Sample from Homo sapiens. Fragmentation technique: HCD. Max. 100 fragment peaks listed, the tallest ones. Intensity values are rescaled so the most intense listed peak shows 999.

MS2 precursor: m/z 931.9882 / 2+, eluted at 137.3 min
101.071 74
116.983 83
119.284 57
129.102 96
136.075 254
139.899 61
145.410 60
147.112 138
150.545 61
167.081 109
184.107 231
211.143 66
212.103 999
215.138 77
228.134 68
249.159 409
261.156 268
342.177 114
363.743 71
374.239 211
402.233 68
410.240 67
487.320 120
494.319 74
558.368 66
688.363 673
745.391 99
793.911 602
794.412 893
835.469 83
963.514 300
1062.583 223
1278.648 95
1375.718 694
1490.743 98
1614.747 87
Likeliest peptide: YLPNPSEVQNYAILNK (99%)
Calculated mass: 1861.9574 Da
Share of listed intensity explained: 87%
Bonds covered: 12 of 15
Protein's organism: Homo sapiens
Observed mass: 1861.962 Da
Peak annotations:
immonium Q 101.07
y1-H2O 129.10
immonium Y 136.08
y1 147.11
internal PN-CO 184.11
internal LP 211.14
internal PN 212.10
internal VQ 228.13
a2 249.16
y2 261.16
internal VQN 342.18
y3 374.24
y4 487.32
y5 558.37
y12^2+ 688.36
y13^2+ 745.39
y14^2+ 793.91
y14^2+ isotope 794.41
y7 835.47
y8 963.51
y9 1062.58
y11 1278.65
y12 1375.72